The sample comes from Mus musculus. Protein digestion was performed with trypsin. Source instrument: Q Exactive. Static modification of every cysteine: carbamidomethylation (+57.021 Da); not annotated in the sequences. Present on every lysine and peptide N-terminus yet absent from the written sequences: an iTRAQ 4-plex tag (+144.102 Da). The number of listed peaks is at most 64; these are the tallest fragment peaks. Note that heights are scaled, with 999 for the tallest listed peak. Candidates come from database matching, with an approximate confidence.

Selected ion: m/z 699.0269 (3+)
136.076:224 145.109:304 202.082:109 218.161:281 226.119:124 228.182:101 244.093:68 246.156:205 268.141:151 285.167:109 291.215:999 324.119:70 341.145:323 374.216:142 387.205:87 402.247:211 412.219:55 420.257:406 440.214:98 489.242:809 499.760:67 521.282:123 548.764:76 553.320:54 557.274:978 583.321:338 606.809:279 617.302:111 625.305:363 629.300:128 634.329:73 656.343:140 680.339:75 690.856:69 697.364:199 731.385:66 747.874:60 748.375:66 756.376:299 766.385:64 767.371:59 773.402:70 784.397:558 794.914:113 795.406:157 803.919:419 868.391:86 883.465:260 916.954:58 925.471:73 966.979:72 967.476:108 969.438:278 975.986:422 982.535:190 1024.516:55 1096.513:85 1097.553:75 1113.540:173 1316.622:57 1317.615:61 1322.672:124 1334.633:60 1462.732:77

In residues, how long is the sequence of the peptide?
Number of residues: 15.

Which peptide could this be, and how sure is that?
TQDQRPQDVVSNYEK (confidence 0.99)

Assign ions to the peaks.
291.22  y(1)
420.26  y(2)
583.32  y(3)
697.36  y(4)
784.40  y(5)
883.47  y(6)
982.54  y(7)
1097.55  y(8)
1322.67  y(10)
803.92  y(12)++
246.16  b(1)
374.22  b(2)
489.24  b(3)
617.30  b(4)
773.40  b(5)
387.21  b(5)++
499.76  b(7)++
1113.54  b(8)
557.27  b(8)++
606.81  b(9)++
656.34  b(10)++
402.25  y(2)-H2O
680.34  y(4)-NH3
766.39  y(5)-H2O
767.37  y(5)-NH3
794.91  y(12)-H2O++
795.41  y(12)-NH3++
916.95  y(14)-NH3++
756.38  b(5)-NH3
1096.51  b(8)-NH3
548.76  b(8)-NH3++
690.86  b(11)-H2O++
747.87  b(12)-H2O++
218.16  a(1)
202.08  int(SN)
226.12  int(PQ)
244.09  int(QD)
285.17  int(QR)
341.15  int(PQD)
440.21  int(PQDV)
136.08  Imm-Y
145.11  cleaved tag
748.38  b(12)-H2O++ isotope

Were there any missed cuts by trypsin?
None present.

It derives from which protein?
Mitochondria-eating protein (Spata18, Q0P557), residues 204 to 218.